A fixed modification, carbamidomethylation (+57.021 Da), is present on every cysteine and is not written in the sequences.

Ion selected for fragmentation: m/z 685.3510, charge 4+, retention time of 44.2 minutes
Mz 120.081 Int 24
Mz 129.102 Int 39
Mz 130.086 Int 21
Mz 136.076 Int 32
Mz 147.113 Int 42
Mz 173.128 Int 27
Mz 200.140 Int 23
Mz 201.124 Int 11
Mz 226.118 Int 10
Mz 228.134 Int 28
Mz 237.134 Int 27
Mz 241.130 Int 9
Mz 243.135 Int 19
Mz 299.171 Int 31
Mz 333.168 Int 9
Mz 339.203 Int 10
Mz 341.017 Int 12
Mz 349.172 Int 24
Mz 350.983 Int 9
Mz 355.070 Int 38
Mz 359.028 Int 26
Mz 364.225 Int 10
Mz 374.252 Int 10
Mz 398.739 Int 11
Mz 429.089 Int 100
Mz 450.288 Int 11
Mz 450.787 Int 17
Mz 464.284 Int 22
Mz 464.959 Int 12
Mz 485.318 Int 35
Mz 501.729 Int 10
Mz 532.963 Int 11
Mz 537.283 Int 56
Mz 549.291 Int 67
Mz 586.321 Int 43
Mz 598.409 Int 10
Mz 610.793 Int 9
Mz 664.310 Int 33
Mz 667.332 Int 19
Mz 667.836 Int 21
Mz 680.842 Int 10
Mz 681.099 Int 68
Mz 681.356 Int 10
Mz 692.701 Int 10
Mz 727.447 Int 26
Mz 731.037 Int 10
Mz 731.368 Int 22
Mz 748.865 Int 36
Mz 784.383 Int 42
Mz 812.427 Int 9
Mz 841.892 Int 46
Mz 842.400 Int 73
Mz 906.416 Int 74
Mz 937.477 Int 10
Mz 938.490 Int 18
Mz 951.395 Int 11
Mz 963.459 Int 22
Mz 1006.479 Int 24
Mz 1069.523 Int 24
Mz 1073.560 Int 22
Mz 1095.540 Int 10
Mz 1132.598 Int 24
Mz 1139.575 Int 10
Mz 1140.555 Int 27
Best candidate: TRVKLESLEDAYILRGDDDSLSDK
Assignment confidence: very high
Could also be: none in contention
PTMs: none
Chemical formula: C116H192N32O44
Precursor mass error: -0.8 ppm
Matched intensity: 59%
Cleavages seen: 14 of 23
Protein's organism: Homo sapiens
Peaks accounted for:
Mz 120.081 Int 24 <unknown>
Mz 129.102 Int 39 <y1-H2O>
Mz 130.086 Int 21 <y1-NH3>
Mz 136.076 Int 32 <Imm-Y>
Mz 147.113 Int 42 <y1>
Mz 173.128 Int 27 <SL-CO internal>
Mz 200.140 Int 23 <b5 3+>
Mz 201.124 Int 11 <SL internal>
Mz 226.118 Int 10 <unknown>
Mz 228.134 Int 28 <unknown>
Mz 237.134 Int 27 <unknown>
Mz 241.130 Int 9 <b2-NH3>
Mz 243.135 Int 19 <LE internal>
Mz 299.171 Int 31 <unknown>
Mz 333.168 Int 9 <unknown>
Mz 339.203 Int 10 <unknown>
Mz 341.017 Int 12 <unknown>
Mz 349.172 Int 24 <y3>
Mz 350.983 Int 9 <unknown>
Mz 355.070 Int 38 <unknown>
Mz 359.028 Int 26 <unknown>
Mz 364.225 Int 10 <b6 2+>
Mz 374.252 Int 10 <unknown>
Mz 398.739 Int 11 <b7-H2O 2+>
Mz 429.089 Int 100 <unknown>
Mz 450.288 Int 11 <unknown>
Mz 450.787 Int 17 <unknown>
Mz 464.284 Int 22 <b8 2+>
Mz 464.959 Int 12 <unknown>
Mz 485.318 Int 35 <b4>
Mz 501.729 Int 10 <unknown>
Mz 532.963 Int 11 <unknown>
Mz 537.283 Int 56 <unknown>
Mz 549.291 Int 67 <y5>
Mz 586.321 Int 43 <b10 2+>
Mz 598.409 Int 10 <b5>
Mz 610.793 Int 9 <y11 2+>
Mz 664.310 Int 33 <y6>
Mz 667.332 Int 19 <y12 2+>
Mz 667.836 Int 21 <y12 2+ isotope>
Mz 680.842 Int 10 <prec-H2O 4+>
Mz 681.099 Int 68 <prec-NH3 4+>
Mz 681.356 Int 10 <prec-NH3 4+ isotope>
Mz 692.701 Int 10 <unknown>
Mz 727.447 Int 26 <b6>
Mz 731.037 Int 10 <unknown>
Mz 731.368 Int 22 <unknown>
Mz 748.865 Int 36 <y13 2+>
Mz 784.383 Int 42 <y14 2+>
Mz 812.427 Int 9 <unknown>
Mz 841.892 Int 46 <y15 2+>
Mz 842.400 Int 73 <y15 2+ isotope>
Mz 906.416 Int 74 <y16 2+>
Mz 937.477 Int 10 <unknown>
Mz 938.490 Int 18 <unknown>
Mz 951.395 Int 11 <y9>
Mz 963.459 Int 22 <unknown>
Mz 1006.479 Int 24 <y18 2+>
Mz 1069.523 Int 24 <unknown>
Mz 1073.560 Int 22 <unknown>
Mz 1095.540 Int 10 <b19 2+>
Mz 1132.598 Int 24 <unknown>
Mz 1139.575 Int 10 <unknown>
Mz 1140.555 Int 27 <unknown>

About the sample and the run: The analysed material came from Homo sapiens. Peptides were produced with trypsin as the protease. Frag. method: HCD.